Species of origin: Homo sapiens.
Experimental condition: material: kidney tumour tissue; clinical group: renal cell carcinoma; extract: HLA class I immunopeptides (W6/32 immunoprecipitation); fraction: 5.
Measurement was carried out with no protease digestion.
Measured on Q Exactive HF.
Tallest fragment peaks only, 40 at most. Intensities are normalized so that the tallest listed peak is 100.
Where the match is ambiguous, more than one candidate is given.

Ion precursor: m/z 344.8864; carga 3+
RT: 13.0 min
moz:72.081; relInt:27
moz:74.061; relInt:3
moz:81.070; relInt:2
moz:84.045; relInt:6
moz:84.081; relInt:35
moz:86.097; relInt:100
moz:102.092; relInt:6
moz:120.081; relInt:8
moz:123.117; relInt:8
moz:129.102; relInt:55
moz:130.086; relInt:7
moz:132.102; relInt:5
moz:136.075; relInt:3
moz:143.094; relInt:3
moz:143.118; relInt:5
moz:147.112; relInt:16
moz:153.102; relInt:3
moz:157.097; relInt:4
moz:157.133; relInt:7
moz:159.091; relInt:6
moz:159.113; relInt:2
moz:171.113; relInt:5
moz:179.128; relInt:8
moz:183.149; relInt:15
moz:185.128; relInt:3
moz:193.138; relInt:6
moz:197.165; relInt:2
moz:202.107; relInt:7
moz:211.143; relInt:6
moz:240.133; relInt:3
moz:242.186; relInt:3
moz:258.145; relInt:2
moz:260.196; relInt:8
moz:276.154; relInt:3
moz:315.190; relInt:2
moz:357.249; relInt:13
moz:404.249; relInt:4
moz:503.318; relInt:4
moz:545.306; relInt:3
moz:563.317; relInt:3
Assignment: KIFSSLPLK (very strong, 99%)
Modified residues: none | Formula: C50H85N11O12 | Error: -0.5 ppm | Cleavages seen: 5 of 8 | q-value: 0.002 | Taxon: Homo sapiens | Precursor neutral mass: 1031.637 Da
Annotated peaks: 74.061 [y1 2+]; 84.081 [imm. K-NH3]; 86.097 [imm. L/I]; 120.081 [imm. F]; 129.102 [y1-H2O]; 130.086 [y1-NH3]; 147.112 [y1]; 179.128 [y3 2+]; 183.149 [int(LP-CO)]; 211.143 [int(LP)]; 242.186 [b2]; 260.196 [y2]; 357.249 [y3]; 545.306 [b5-H2O]; 563.317 [b5]